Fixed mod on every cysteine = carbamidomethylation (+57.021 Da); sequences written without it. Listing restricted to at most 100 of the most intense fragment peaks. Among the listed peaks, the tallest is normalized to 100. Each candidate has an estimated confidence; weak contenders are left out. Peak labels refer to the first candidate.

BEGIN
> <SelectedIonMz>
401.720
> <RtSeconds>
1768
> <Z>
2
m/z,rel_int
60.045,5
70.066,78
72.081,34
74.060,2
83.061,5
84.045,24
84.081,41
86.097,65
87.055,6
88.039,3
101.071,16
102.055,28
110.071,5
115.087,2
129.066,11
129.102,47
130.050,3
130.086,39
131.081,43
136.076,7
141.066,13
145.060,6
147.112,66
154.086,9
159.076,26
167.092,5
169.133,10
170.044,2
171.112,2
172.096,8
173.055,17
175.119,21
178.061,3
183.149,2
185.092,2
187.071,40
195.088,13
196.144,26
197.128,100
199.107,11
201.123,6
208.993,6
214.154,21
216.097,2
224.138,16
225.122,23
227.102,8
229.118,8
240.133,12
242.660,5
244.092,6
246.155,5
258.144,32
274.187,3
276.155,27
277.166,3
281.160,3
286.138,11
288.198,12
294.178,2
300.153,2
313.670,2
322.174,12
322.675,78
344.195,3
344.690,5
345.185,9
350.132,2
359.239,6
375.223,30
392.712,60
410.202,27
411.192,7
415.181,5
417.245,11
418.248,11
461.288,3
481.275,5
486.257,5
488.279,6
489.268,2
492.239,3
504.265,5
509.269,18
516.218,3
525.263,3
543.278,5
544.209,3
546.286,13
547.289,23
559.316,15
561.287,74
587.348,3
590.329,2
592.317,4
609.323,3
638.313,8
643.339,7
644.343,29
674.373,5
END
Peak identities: [(72.081, "immonium V"), (84.045, "immonium E-H2O"), (84.081, "immonium K-NH3"), (86.097, "immonium L/I"), (101.071, "a1+"), (102.055, "immonium E"), (129.102, "y1-H2O+"), (130.086, "y1-NH3+"), (147.112, "y1+"), (214.154, "a2+"), (224.138, "b2-H2O+"), (225.122, "b2-NH3+"), (258.144, "y2-H2O+"), (276.155, "y2+"), (281.160, "b3-H2O+"), (286.138, "internal-GEV"), (300.153, "internal-LGE"), (375.223, "y3+"), (392.712, "prec-H2O++"), (410.202, "b4-H2O+"), (415.181, "internal-GEVE"), (486.257, "y4-H2O+"), (504.265, "y4+"), (509.269, "b5-H2O+"), (543.278, "y5-H2O+"), (561.287, "y5+"), (638.313, "b6-H2O+"), (674.373, "y6+")]
ID: QLGEVEK
Posterior probability: 99%
Alternatives: n/a
PTMs: none
Formula: C34H59N9O13
Calculated monoisotopic mass: 801.4232 Da
Cleavages seen: 6 of 6
Protein's organism: Amycolatopsis mediterranei
Precursor neutral mass: 801.425 Da
Order taken from the database: none

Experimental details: The sample was taken from Amycolatopsis mediterranei S699. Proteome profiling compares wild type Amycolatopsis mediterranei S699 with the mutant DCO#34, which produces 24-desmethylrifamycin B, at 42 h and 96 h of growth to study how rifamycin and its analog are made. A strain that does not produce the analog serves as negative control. The sample: material: cells. Enzyme: trypsin. Instrument | Q Exactive.